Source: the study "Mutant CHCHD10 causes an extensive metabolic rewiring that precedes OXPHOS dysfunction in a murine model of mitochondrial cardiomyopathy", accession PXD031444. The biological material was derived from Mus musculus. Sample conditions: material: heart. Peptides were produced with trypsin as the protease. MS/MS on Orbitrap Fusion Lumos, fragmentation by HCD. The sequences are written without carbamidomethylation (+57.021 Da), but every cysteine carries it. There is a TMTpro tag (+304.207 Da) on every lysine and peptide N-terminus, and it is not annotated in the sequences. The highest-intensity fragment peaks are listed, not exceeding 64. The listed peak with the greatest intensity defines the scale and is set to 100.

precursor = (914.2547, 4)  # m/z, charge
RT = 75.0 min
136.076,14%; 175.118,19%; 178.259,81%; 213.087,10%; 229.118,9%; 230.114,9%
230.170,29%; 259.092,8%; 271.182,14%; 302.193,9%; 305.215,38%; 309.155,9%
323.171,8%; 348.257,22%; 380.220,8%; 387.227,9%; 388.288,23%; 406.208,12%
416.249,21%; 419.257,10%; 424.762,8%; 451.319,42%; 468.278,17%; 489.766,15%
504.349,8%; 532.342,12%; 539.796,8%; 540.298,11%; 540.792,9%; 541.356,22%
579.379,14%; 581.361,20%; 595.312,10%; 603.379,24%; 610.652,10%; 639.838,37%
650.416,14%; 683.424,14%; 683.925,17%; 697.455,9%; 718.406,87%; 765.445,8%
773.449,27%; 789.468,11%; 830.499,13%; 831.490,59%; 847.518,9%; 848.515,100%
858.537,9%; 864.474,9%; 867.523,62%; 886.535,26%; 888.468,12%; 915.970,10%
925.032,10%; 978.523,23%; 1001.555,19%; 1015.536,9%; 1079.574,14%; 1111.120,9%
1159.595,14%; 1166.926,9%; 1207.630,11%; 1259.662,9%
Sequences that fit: {"NIADLM(ox)TQAGVEELDPENKIPTAQK": "99%"}
Modified residues: oxidation on M6
Molecular formula: C140[13C]21H268N34[15N]6O52S
Mass error: +2.6 ppm
Intensity explained: 53%
Bonds covered: 15 of 24
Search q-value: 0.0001
Source protein: Heat shock factor-binding protein 1 (Hsbp1, Q9CQZ1)
Residues: 51-75
Protein's organism: Mus musculus
Residues the ladder does not order: A9-L14, P16-N18, K19-I20, P21-T22
Fragment matches: DP internal at 213.087 | DL internal at 229.118 | TQ internal at 230.114 | EE internal at 259.092 | whole tag at 305.215 | y(5)-NH3++ at 416.249 | b(1) at 419.257 | y(5)++ at 424.762 | y(1) at 451.319 | a(2) at 504.349 | b(2) at 532.342 | y(2) at 579.379 | b(3) at 603.379 | y(3) at 650.416 | y(7)++ at 697.455 | b(4) at 718.406 | PENK internal at 773.449 | y(5)-H2O at 830.499 | b(5) at 831.490 | y(5) at 848.515 | y(10)++ at 867.523 | PENKI internal at 886.535 | y(11)++ at 925.032 | b(6) at 978.523 | b(7) at 1079.574 | b(8) at 1207.630